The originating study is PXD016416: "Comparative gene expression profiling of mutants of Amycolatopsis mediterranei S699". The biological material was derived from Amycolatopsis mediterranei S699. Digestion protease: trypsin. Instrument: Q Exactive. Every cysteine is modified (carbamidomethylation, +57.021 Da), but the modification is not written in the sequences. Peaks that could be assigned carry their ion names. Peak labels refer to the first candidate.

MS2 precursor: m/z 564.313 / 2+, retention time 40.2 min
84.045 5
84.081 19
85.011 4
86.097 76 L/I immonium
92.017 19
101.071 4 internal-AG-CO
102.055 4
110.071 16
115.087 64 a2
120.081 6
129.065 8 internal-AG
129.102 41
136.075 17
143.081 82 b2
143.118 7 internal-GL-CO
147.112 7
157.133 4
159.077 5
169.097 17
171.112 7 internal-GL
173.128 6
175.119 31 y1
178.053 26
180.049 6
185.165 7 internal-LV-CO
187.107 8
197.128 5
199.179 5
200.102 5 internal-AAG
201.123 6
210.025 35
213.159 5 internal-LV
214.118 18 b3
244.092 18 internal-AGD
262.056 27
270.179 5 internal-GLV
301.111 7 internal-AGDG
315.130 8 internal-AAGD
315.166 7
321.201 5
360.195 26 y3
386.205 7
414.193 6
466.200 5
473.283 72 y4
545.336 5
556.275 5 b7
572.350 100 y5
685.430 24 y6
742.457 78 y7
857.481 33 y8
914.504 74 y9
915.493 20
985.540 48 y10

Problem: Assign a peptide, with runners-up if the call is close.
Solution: AAAGDGLVINAR (0.99)

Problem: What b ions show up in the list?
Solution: b2, b3 and b7.

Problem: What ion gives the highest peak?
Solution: Ion y5 is the peak at m/z 572.350: the last 5 residues (VINAR), charge 1+.

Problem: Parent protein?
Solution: Carboxyvinyl-carboxyphosphonate phosphorylmutase (RAM_08040, A0A9R0NSY7), residues 131 to 142.